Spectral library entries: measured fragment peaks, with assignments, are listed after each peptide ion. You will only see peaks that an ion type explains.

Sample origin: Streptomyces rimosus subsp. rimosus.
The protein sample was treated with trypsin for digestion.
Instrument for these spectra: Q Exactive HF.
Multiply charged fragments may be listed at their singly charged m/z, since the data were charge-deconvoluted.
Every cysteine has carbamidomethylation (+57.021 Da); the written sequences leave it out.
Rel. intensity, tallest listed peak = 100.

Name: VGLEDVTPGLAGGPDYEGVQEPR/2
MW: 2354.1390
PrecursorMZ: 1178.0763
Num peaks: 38
171.113 2 int GL
175.120 1 y1
201.124 1 int VT
245.077 1 int ED
268.166 2 int PGL
270.182 2 b3
272.173 9 y2
298.142 1 int DVT-H2O
300.156 2 int GLE
316.152 1 int DVT
339.203 2 int PGLA
358.162 3 int LED
399.226 2 b4
415.182 4 int GLED
486.257 2 a5
496.242 4 b5-H2O
514.252 8 b5
529.275 2 y4
585.328 3 a6
595.311 1 b6-H2O
613.321 2 b6
685.366 8 y6
696.358 5 b7-H2O
714.368 3 b7
814.409 3 y7
977.473 11 y8
1189.554 6 y10
1246.577 7 y11
1303.595 22 y12
1374.632 20 y13
1487.718 4 y14
1544.738 6 y15
1624.764 2 y16-NH3
1641.790 100 y16
1724.832 2 y17-H2O
1742.840 22 y17
1841.905 1 y18
1956.941 2 y19
Conf.: very high, 99%

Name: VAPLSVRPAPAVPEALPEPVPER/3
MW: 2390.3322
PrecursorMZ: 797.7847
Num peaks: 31
169.097 4 int AP
171.113 4 b2
175.119 6 y1
183.149 3 int PL-CO
199.108 8 int PE-CO
211.145 2 int PL
227.103 20 int PE
298.140 32 int PEA
314.170 2 int EAL
384.189 3 y3-NH3
401.214 7 y3
411.224 6 int PEAL
597.337 29 y5
708.371 2 y6-H2O
723.454 2 b7
726.377 3 y6
805.423 2 y7-H2O
806.409 3 y7-NH3
823.432 100 y7
936.518 8 y8
960.602 5 a10
988.596 24 b10
1059.633 13 b11
1130.706 20 a12
1136.591 6 y10
1158.701 50 b12
1233.650 28 y11
1455.827 3 b15
1540.919 6 a16
1568.913 7 b16
2221.235 12 y21
Conf.: very high, 99%